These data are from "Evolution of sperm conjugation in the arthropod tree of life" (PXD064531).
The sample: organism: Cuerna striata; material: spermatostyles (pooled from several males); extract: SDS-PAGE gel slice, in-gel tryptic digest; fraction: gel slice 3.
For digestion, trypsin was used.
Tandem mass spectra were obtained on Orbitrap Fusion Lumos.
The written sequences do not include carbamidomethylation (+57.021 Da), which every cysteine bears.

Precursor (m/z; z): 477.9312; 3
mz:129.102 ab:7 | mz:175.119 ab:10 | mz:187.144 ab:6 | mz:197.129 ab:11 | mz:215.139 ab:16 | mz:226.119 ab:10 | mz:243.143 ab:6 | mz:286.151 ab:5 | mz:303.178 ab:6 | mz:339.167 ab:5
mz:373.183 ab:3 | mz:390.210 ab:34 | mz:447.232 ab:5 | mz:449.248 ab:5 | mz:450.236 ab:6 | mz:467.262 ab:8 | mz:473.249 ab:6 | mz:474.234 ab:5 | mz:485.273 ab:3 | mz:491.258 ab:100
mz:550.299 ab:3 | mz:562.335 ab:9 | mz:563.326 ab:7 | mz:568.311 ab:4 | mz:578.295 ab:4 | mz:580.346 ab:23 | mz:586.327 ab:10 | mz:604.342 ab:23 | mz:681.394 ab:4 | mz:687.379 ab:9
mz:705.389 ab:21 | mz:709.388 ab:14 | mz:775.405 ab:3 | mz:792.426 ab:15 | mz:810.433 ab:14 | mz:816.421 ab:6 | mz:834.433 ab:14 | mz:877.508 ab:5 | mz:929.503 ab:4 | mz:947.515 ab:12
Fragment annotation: 175.119 [y1 +R] | 303.178 [y2 +Q] | 390.210 [y3 +S] | 491.258 [y4 +T] | 604.342 [y5 +L] | 705.389 [y6 +T] | 834.433 [y7 +E] | 947.515 [y8 +L] | 485.273 [b4] | 243.143 [b4^2] | 286.151 [y2-17] | 373.183 [y3-17] | 473.249 [y4-18] | 474.234 [y4-17] | 586.327 [y5-18] | 687.379 [y6-18] | 816.421 [y7-18] | 929.503 [y8-18] | 339.167 [b3-18] | 467.262 [b4-18] | 580.346 [b5-18] | 709.388 [b6-18] | 810.433 [b7-18] | 215.139 [a2]
Interpretation: ELNKLETLTSQR
How sure: 99%
PTMs: none
Monoisotopic mass: 1430.7729 Da
Backbone bonds with an ion: 8 of 11
Neutral mass: 1430.772 Da
Order taken from the database: E1-K4